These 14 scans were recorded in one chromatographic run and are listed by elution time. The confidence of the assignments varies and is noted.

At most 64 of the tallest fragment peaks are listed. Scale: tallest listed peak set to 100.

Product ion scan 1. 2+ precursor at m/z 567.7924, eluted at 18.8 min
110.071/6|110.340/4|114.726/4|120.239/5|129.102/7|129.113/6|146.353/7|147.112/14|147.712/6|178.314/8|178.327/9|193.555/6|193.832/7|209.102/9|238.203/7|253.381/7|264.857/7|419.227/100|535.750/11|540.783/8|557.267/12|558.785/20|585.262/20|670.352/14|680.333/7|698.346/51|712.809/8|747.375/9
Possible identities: none found

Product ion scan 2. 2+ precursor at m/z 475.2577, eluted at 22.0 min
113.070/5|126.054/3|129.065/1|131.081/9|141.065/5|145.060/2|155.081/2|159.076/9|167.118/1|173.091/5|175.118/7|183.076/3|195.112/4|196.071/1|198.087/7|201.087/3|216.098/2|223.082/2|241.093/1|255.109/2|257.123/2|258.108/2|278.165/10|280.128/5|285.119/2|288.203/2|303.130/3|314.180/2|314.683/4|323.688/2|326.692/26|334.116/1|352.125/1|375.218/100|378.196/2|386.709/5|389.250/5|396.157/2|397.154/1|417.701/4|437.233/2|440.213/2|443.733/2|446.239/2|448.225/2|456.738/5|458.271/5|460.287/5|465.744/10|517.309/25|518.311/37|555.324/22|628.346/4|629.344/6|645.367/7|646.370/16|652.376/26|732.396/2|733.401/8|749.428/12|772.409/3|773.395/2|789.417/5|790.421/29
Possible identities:
1. EAPPPPVSR (85%)
Modifications: none; Error: -2.1 ppm
Labelled peaks:
113.070/5 <?>|126.054/3 <?>|129.065/1 <?>|131.081/9 <?>|141.065/5 <?>|145.060/2 <?>|155.081/2 <?>|159.076/9 <?>|167.118/1 <internal PP-CO>|173.091/5 <a2>|175.118/7 <y1>|183.076/3 <b2-H2O>|195.112/4 <internal PP>|196.071/1 <?>|198.087/7 <?>|201.087/3 <b2>|216.098/2 <?>|223.082/2 <?>|241.093/1 <?>|255.109/2 <?>|257.123/2 <?>|258.108/2 <?>|278.165/10 <y5^2>|280.128/5 <b3-H2O>|285.119/2 <?>|288.203/2 <?>|303.130/3 <?>|314.180/2 <?>|314.683/4 <?>|323.688/2 <?>|326.692/26 <y6^2>|334.116/1 <?>|352.125/1 <?>|375.218/100 <y7^2>|378.196/2 <?>|386.709/5 <?>|389.250/5 <?>|396.157/2 <?>|397.154/1 <?>|417.701/4 <?>|437.233/2 <?>|440.213/2 <?>|443.733/2 <?>|446.239/2 <?>|448.225/2 <?>|456.738/5 <?>|458.271/5 <y4>|460.287/5 <?>|465.744/10 <?>|517.309/25 <?>|518.311/37 <?>|555.324/22 <y5>|628.346/4 <?>|629.344/6 <?>|645.367/7 <?>|646.370/16 <?>|652.376/26 <y6>|732.396/2 <y7-NH3>|733.401/8 <?>|749.428/12 <y7>|772.409/3 <?>|773.395/2 <?>|789.417/5 <?>|790.421/29 <?>

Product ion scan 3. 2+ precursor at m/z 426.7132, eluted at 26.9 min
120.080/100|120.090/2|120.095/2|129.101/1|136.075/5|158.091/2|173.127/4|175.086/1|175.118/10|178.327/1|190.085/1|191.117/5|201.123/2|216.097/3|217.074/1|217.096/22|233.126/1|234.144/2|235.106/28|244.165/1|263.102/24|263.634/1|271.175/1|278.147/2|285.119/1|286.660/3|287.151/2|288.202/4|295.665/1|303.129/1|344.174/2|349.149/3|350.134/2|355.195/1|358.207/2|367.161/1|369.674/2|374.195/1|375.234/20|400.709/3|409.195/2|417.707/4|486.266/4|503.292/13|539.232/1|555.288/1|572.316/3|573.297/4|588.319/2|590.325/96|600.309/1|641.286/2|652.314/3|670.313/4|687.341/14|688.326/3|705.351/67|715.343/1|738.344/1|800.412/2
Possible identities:
1. FDSQSLR (95%)
Modifications: none; Error: -2.2 ppm
Labelled peaks:
120.080/100 <Imm-F>|120.090/2 <?>|120.095/2 <?>|129.101/1 <?>|136.075/5 <?>|158.091/2 <y1-NH3>|173.127/4 <internal SL-CO>|175.086/1 <?>|175.118/10 <y1>|178.327/1 <?>|190.085/1 <?>|191.117/5 <?>|201.123/2 <internal SL>|216.097/3 <internal SQ>|217.074/1 <?>|217.096/22 <?>|233.126/1 <?>|234.144/2 <?>|235.106/28 <a2>|244.165/1 <?>|263.102/24 <b2>|263.634/1 <?>|271.175/1 <y2-NH3>|278.147/2 <?>|285.119/1 <internal SQS-H2O>|286.660/3 <y5-H2O^2>|287.151/2 <y5-NH3^2>|288.202/4 <y2>|295.665/1 <y5^2>|303.129/1 <internal SQS>|344.174/2 <y6-H2O^2>|349.149/3 <?>|350.134/2 <b3>|355.195/1 <?>|358.207/2 <y3-NH3>|367.161/1 <?>|369.674/2 <?>|374.195/1 <?>|375.234/20 <y3>|400.709/3 <?>|409.195/2 <?>|417.707/4 <parent-H2O^2>|486.266/4 <y4-NH3>|503.292/13 <y4>|539.232/1 <?>|555.288/1 <?>|572.316/3 <y5-H2O>|573.297/4 <y5-NH3>|588.319/2 <?>|590.325/96 <y5>|600.309/1 <?>|641.286/2 <?>|652.314/3 <?>|670.313/4 <?>|687.341/14 <y6-H2O>|688.326/3 <y6-NH3>|705.351/67 <y6>|715.343/1 <?>|738.344/1 <?>|800.412/2 <?>

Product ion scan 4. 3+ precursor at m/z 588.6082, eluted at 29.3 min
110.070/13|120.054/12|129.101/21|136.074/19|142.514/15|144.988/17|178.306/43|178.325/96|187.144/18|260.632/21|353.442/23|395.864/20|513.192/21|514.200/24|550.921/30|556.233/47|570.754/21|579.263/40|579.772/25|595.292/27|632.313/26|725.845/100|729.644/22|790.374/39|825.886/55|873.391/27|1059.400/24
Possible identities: no reliable match

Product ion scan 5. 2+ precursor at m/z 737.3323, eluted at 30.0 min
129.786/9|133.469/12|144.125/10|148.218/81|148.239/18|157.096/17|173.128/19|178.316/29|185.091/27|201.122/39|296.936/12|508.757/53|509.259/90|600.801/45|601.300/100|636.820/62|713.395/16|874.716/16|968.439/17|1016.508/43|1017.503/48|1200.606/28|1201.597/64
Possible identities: unassigned

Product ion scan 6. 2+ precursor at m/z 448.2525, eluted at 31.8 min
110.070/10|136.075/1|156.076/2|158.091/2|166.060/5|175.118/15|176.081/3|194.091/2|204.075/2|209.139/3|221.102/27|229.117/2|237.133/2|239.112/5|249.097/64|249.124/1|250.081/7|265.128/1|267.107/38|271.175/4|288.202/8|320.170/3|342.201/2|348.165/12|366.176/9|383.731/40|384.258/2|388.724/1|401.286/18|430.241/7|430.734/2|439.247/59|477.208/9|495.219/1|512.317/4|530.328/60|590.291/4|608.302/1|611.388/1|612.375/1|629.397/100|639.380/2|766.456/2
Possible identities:
1. EHVELLR (98%)
Modifications: none; Error: -2.1 ppm
Labelled peaks:
110.070/10 <Imm-H>|136.075/1 <?>|156.076/2 <?>|158.091/2 <y1-NH3>|166.060/5 <?>|175.118/15 <y1>|176.081/3 <?>|194.091/2 <?>|204.075/2 <?>|209.139/3 <internal HV-CO>|221.102/27 <?>|229.117/2 <internal VE>|237.133/2 <internal HV>|239.112/5 <a2>|249.097/64 <b2-H2O>|249.124/1 <?>|250.081/7 <?>|265.128/1 <?>|267.107/38 <b2>|271.175/4 <y2-NH3>|288.202/8 <y2>|320.170/3 <?>|342.201/2 <internal VEL>|348.165/12 <b3-H2O>|366.176/9 <b3>|383.731/40 <y6^2>|384.258/2 <y3-NH3>|388.724/1 <?>|401.286/18 <y3>|430.241/7 <?>|430.734/2 <?>|439.247/59 <parent-H2O^2>|477.208/9 <b4-H2O>|495.219/1 <b4>|512.317/4 <y4-H2O>|530.328/60 <y4>|590.291/4 <b5-H2O>|608.302/1 <b5>|611.388/1 <y5-H2O>|612.375/1 <y5-NH3>|629.397/100 <y5>|639.380/2 <?>|766.456/2 <y6>

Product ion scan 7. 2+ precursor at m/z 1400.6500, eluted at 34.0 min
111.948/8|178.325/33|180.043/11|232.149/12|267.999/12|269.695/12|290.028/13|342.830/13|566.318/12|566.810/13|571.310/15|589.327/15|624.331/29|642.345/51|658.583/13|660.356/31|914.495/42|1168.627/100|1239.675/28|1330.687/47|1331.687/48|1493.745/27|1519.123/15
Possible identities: not identified

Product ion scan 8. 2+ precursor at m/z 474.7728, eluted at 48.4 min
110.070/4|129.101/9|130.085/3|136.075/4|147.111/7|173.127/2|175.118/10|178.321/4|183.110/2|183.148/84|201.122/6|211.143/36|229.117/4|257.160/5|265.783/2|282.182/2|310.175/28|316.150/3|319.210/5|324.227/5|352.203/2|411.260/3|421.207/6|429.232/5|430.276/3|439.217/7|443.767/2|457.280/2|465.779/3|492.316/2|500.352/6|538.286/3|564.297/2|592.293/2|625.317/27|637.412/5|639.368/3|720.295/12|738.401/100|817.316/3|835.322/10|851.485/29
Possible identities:
1. PIISVEYK (90%)
Modifications: none; Error: -1.8 ppm
Labelled peaks:
110.070/4 <?>|129.101/9 <y1-H2O>|130.085/3 <y1-NH3>|136.075/4 <Imm-Y>|147.111/7 <y1>|173.127/2 <internal IS-CO>|175.118/10 <?>|178.321/4 <?>|183.110/2 <internal IS-H2O>|183.148/84 <a2>|201.122/6 <internal IS>|211.143/36 <b2>|229.117/4 <internal VE>|257.160/5 <?>|265.783/2 <?>|282.182/2 <?>|310.175/28 <y2>|316.150/3 <internal SVE>|319.210/5 <?>|324.227/5 <b3>|352.203/2 <?>|411.260/3 <b4>|421.207/6 <y3-H2O>|429.232/5 <internal ISVE>|430.276/3 <?>|439.217/7 <y3>|443.767/2 <?>|457.280/2 <?>|465.779/3 <?>|492.316/2 <b5-H2O>|500.352/6 <?>|538.286/3 <y4>|564.297/2 <?>|592.293/2 <?>|625.317/27 <y5>|637.412/5 <?>|639.368/3 <b6>|720.295/12 <?>|738.401/100 <y6>|817.316/3 <?>|835.322/10 <?>|851.485/29 <y7>

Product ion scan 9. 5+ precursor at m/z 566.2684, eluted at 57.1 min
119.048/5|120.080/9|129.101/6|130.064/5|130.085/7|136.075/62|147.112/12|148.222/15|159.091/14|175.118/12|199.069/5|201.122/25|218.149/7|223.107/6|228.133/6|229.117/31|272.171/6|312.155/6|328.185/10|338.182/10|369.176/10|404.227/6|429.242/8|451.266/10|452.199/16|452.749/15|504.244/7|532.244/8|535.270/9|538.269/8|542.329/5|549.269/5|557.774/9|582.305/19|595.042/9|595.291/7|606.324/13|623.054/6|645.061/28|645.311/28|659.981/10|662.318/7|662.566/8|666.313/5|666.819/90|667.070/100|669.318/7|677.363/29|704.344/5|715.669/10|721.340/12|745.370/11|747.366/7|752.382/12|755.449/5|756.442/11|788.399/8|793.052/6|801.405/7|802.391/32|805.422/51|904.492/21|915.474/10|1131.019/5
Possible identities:
1. YSAEHEERHNAPTRWIPSMMWAK (90%)
Modifications: none; Error: -2.2 ppm
Labelled peaks:
119.048/5 <?>|120.080/9 <?>|129.101/6 <y1-H2O>|130.064/5 <?>|130.085/7 <y1-NH3>|136.075/62 <Imm-Y>|147.112/12 <y1>|148.222/15 <?>|159.091/14 <Imm-W>|175.118/12 <?>|199.069/5 <?>|201.122/25 <y2-NH3>|218.149/7 <y2>|223.107/6 <a2>|228.133/6 <?>|229.117/31 <?>|272.171/6 <?>|312.155/6 <?>|328.185/10 <?>|338.182/10 <?>|369.176/10 <?>|404.227/6 <y3>|429.242/8 <?>|451.266/10 <?>|452.199/16 <?>|452.749/15 <?>|504.244/7 <?>|532.244/8 <?>|535.270/9 <y4>|538.269/8 <?>|542.329/5 <?>|549.269/5 <?>|557.774/9 <?>|582.305/19 <?>|595.042/9 <?>|595.291/7 <?>|606.324/13 <?>|623.054/6 <?>|645.061/28 <?>|645.311/28 <?>|659.981/10 <b16^3>|662.318/7 <?>|662.566/8 <?>|666.313/5 <y5>|666.819/90 <?>|667.070/100 <?>|669.318/7 <?>|677.363/29 <?>|704.344/5 <y17^3>|715.669/10 <?>|721.340/12 <b18^3>|745.370/11 <?>|747.366/7 <y18^3>|752.382/12 <y12^2>|755.449/5 <?>|756.442/11 <?>|788.399/8 <?>|793.052/6 <y19^3>|801.405/7 <?>|802.391/32 <?>|805.422/51 <?>|904.492/21 <?>|915.474/10 <?>|1131.019/5 <?>
Likely co-fragmented peptide: DLVQATVAGMK (2+), giving b2 229.117, b3 328.185, y6 606.324, y7 677.363, y8 805.422, y9 904.492

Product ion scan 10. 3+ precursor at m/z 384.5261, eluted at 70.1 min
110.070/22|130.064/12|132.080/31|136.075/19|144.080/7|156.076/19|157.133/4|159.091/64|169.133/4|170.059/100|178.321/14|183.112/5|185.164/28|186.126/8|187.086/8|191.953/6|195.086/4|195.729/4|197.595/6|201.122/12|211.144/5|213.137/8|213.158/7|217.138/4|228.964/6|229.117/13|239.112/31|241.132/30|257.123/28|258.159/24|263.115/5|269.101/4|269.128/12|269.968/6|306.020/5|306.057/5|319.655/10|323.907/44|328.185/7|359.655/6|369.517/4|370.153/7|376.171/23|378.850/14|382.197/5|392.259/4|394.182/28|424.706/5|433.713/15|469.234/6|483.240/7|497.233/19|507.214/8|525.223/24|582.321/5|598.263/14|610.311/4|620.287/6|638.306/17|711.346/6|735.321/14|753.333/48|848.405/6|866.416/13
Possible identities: no reliable match

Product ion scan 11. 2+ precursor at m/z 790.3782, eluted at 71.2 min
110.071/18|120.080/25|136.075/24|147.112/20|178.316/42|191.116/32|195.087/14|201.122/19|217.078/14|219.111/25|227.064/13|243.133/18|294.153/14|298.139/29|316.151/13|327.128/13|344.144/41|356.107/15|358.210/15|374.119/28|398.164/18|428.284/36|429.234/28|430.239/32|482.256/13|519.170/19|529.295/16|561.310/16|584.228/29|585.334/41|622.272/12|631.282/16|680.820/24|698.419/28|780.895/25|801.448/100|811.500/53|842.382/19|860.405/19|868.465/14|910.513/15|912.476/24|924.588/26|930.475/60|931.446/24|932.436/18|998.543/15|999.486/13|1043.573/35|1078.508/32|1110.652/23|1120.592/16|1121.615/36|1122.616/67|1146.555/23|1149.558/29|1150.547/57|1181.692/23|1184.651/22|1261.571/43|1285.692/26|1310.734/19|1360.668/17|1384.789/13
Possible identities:
1. EDEYLEPFEPAIK (95%)
Modifications: none; Error: -2.2 ppm
Labelled peaks:
110.071/18 <?>|120.080/25 <Imm-F>|136.075/24 <Imm-Y>|147.112/20 <y1>|178.316/42 <?>|191.116/32 <?>|195.087/14 <?>|201.122/19 <?>|217.078/14 <a2>|219.111/25 <?>|227.064/13 <b2-H2O>|243.133/18 <?>|294.153/14 <?>|298.139/29 <internal EPA>|316.151/13 <?>|327.128/13 <?>|344.144/41 <?>|356.107/15 <b3-H2O>|358.210/15 <?>|374.119/28 <b3>|398.164/18 <?>|428.284/36 <y4>|429.234/28 <?>|430.239/32 <?>|482.256/13 <?>|519.170/19 <b4-H2O>|529.295/16 <?>|561.310/16 <?>|584.228/29 <?>|585.334/41 <?>|622.272/12 <?>|631.282/16 <?>|680.820/24 <?>|698.419/28 <?>|780.895/25 <?>|801.448/100 <y7>|811.500/53 <?>|842.382/19 <?>|860.405/19 <?>|868.465/14 <?>|910.513/15 <?>|912.476/24 <y8-H2O>|924.588/26 <?>|930.475/60 <?>|931.446/24 <?>|932.436/18 <?>|998.543/15 <?>|999.486/13 <?>|1043.573/35 <y9>|1078.508/32 <?>|1110.652/23 <?>|1120.592/16 <?>|1121.615/36 <?>|1122.616/67 <?>|1146.555/23 <?>|1149.558/29 <?>|1150.547/57 <?>|1181.692/23 <?>|1184.651/22 <?>|1261.571/43 <?>|1285.692/26 <?>|1310.734/19 <?>|1360.668/17 <?>|1384.789/13 <?>

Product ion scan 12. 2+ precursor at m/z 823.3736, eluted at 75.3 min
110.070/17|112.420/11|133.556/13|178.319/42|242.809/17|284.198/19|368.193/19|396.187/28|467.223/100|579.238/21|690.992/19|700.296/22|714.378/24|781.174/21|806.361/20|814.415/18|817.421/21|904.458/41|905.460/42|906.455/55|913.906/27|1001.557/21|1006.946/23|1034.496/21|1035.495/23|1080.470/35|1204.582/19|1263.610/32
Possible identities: none found

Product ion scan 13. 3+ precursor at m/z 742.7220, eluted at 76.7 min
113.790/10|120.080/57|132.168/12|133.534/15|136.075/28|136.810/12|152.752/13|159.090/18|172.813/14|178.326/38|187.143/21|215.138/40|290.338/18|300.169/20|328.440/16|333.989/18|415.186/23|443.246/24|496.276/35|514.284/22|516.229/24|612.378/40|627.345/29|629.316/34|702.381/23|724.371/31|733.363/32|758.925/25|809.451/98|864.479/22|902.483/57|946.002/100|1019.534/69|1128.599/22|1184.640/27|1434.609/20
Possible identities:
1. TSFSWTILRPGHLLDEEPK (90%)
Modifications: none; Error: -1.7 ppm
Labelled peaks:
113.790/10 <?>|120.080/57 <Imm-F>|132.168/12 <?>|133.534/15 <?>|136.075/28 <?>|136.810/12 <?>|152.752/13 <?>|159.090/18 <Imm-W>|172.813/14 <?>|178.326/38 <?>|187.143/21 <internal TI-CO>|215.138/40 <internal TI>|290.338/18 <?>|300.169/20 <?>|328.440/16 <?>|333.989/18 <?>|415.186/23 <?>|443.246/24 <?>|496.276/35 <?>|514.284/22 <?>|516.229/24 <?>|612.378/40 <?>|627.345/29 <?>|629.316/34 <?>|702.381/23 <y12^2>|724.371/31 <?>|733.363/32 <?>|758.925/25 <y13^2>|809.451/98 <y14^2>|864.479/22 <?>|902.483/57 <y15^2>|946.002/100 <y16^2>|1019.534/69 <y17^2>|1128.599/22 <?>|1184.640/27 <?>|1434.609/20 <?>

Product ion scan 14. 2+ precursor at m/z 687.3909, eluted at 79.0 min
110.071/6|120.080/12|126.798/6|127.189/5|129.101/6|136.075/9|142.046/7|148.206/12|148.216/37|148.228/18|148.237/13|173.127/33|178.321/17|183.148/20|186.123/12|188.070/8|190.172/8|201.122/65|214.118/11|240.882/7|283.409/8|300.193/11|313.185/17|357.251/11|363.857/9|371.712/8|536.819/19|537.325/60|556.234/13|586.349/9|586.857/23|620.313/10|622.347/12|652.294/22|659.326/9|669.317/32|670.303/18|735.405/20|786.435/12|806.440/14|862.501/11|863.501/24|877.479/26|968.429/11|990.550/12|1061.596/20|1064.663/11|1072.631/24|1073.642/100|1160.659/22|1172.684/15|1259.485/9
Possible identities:
1. NVVALAAGFVDGLK (90%)
Modifications: none; Error: -3.1 ppm
Labelled peaks:
110.071/6 <?>|120.080/12 <Imm-F>|126.798/6 <?>|127.189/5 <?>|129.101/6 <y1-H2O>|136.075/9 <?>|142.046/7 <?>|148.206/12 <?>|148.216/37 <?>|148.228/18 <?>|148.237/13 <?>|173.127/33 <?>|178.321/17 <?>|183.148/20 <?>|186.123/12 <a2>|188.070/8 <?>|190.172/8 <?>|201.122/65 <?>|214.118/11 <b2>|240.882/7 <?>|283.409/8 <?>|300.193/11 <y3-NH3>|313.185/17 <b3>|357.251/11 <?>|363.857/9 <?>|371.712/8 <?>|536.819/19 <?>|537.325/60 <?>|556.234/13 <?>|586.349/9 <?>|586.857/23 <?>|620.313/10 <?>|622.347/12 <b7-NH3>|652.294/22 <?>|659.326/9 <?>|669.317/32 <?>|670.303/18 <?>|735.405/20 <y7>|786.435/12 <?>|806.440/14 <y8>|862.501/11 <?>|863.501/24 <?>|877.479/26 <y9>|968.429/11 <?>|990.550/12 <y10>|1061.596/20 <y11>|1064.663/11 <?>|1072.631/24 <?>|1073.642/100 <?>|1160.659/22 <y12>|1172.684/15 <?>|1259.485/9 <?>

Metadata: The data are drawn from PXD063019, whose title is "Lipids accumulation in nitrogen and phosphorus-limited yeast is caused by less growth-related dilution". Organisms in this study: Yarrowia lipolytica and Rhodotorula toruloides. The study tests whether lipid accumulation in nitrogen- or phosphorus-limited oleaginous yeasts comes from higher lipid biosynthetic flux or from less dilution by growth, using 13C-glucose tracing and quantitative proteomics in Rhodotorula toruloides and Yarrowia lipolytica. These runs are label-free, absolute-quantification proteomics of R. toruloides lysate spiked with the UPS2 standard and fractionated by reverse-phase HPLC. Digest: trypsin. These are HCD spectra.